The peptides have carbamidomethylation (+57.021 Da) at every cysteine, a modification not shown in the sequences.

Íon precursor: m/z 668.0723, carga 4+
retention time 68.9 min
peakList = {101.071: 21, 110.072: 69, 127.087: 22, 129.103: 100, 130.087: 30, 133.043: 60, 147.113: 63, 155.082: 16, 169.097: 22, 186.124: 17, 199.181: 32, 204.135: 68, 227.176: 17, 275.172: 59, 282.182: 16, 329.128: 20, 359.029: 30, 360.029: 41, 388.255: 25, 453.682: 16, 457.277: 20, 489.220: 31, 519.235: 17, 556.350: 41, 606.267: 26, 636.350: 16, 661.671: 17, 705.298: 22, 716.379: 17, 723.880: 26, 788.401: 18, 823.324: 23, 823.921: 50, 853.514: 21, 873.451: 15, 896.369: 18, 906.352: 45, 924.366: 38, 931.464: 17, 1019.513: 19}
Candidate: TRCTSCGTVAENYRSPICPALAGK
ID confidence: very high
Other contenders: none close
Modified residues: only the fixed ones | Mass error: +3.0 ppm | Share of listed intensity explained: 67% | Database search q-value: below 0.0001 | From protein: NAD-dependent protein deacylase sirtuin-5, mitochondrial (Sirt5, Q8K2C6) | Location: 164-187 | Protein's organism: Mus musculus | Observed mass: 2668.260 Da
Fragment matches: [(129.103, "y1-H2O"), (130.087, "y1-NH3"), (133.043, "imm C(cam)"), (147.113, "y1"), (169.097, "internal-PA"), (186.124, "y2-H2O"), (204.135, "y2"), (275.172, "y3"), (282.182, "internal-PAL"), (329.128, "internal-CPA"), (388.255, "y4"), (453.682, "b8-H2O^2+"), (519.235, "b4"), (556.350, "y6"), (606.267, "b5"), (716.379, "y7"), (723.880, "y13^2+"), (788.401, "y14^2+"), (823.324, "b7"), (823.921, "y15^2+"), (873.451, "y16^2+"), (896.369, "a8"), (906.352, "b8-H2O"), (924.366, "b8")]

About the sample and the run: The sample originates from Mus musculus. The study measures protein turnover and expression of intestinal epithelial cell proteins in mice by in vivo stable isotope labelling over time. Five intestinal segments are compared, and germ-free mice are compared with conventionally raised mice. The digesting enzyme was trypsin. Precursors were fragmented using HCD.